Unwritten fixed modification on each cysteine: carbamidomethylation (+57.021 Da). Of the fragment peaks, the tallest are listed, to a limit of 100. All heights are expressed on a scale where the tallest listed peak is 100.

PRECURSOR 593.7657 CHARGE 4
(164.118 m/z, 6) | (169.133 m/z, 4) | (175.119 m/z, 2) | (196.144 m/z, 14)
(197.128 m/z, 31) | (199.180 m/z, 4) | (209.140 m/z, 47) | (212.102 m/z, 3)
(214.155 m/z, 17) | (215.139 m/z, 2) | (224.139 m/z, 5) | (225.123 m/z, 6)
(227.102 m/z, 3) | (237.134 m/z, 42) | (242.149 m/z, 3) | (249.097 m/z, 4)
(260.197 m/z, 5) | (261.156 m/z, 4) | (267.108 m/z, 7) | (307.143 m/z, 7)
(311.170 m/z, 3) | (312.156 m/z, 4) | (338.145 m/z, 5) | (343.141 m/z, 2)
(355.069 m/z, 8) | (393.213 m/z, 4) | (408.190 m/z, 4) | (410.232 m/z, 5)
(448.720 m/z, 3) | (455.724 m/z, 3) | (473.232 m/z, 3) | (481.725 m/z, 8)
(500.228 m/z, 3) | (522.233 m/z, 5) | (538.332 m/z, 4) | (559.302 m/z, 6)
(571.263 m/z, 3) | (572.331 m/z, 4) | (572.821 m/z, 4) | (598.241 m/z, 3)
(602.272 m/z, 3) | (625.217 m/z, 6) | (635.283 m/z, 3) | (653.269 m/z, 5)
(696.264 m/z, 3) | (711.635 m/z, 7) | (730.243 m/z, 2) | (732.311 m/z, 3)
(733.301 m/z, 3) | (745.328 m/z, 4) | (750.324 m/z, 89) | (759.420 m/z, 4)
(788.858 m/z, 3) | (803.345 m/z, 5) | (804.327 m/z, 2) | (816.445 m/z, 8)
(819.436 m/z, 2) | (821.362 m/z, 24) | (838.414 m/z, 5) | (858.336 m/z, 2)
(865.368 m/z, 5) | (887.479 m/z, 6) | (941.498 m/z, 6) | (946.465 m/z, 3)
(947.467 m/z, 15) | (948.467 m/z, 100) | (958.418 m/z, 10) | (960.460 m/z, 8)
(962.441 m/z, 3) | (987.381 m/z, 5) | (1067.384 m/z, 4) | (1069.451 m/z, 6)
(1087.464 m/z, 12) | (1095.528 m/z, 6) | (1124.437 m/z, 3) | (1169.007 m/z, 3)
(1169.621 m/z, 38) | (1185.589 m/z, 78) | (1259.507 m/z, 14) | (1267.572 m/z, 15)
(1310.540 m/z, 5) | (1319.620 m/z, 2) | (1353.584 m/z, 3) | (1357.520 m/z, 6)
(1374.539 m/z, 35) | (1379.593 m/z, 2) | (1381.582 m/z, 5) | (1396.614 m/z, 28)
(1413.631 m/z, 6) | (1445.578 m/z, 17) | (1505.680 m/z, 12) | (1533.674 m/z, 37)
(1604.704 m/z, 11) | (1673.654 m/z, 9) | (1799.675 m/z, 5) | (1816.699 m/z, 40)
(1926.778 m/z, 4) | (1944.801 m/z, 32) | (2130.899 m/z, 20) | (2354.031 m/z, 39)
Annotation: int PN at 212.10 | a2 at 214.16 | b2-18 at 224.14 | b2-17 at 225.12 | b2 at 242.15 | int EH-18 at 249.10 | int EH at 267.11 | y2 at 307.14 | b3-18 at 311.17 | b3-17 at 312.16 | int EHA at 338.15 | int PMN at 343.14 | y3 at 408.19 | b8-17^2+ at 455.72 | int KPNC at 500.23 | y4 at 522.23 | b5-18 at 538.33 | y5 at 653.27 | y6-18 at 732.31 | y6-17 at 733.30 | y6 at 750.32 | y7-18 at 803.35 | y7-17 at 804.33 | y7 at 821.36 | y8 at 958.42 | y9-18 at 1069.45 | y9 at 1087.46 | b10-18 at 1095.53 | y11 at 1259.51 | b12-18 at 1267.57 | y12-17 at 1357.52 | y12 at 1374.54 | b13-18 at 1396.61 | y13 at 1445.58 | b14-18 at 1533.67 | b15-18 at 1604.70 | y16-17 at 1799.68 | y16 at 1816.70 | y17-18 at 1926.78 | y17 at 1944.80 | y19 at 2130.90
Top candidate: QISVKPNCAN[Deamidated]GDEHAPMNTCK, probability 0.98
Formula: C95H154N30O35S3 | Theoretical neutral mass: 2371.0355 Da | Precursor mass error: -0.8 ppm | Bonds covered: 14 of 20 | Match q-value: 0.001 | Source protein: Uncharacterized protein (NEMVEDRAFT_v1g247512, A7SUN8) | Protein positions: 335-355 | Neutral mass: 2371.034 Da | Residues the ladder does not order: Q1-I2, S3-V4, P6-C8, G11-D12, C20-K21

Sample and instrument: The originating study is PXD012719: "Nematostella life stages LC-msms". The sample under study is from Nematostella vectensis. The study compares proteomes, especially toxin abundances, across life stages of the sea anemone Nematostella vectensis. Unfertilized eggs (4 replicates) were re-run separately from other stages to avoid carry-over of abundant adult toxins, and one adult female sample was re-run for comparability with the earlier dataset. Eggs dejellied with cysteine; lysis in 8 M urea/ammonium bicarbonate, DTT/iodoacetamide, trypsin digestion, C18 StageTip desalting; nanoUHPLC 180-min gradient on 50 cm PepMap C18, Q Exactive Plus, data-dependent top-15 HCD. Proteins were digested with trypsin. Fragment m/z values are singly charged equivalents where a charge could be assigned, and as recorded otherwise.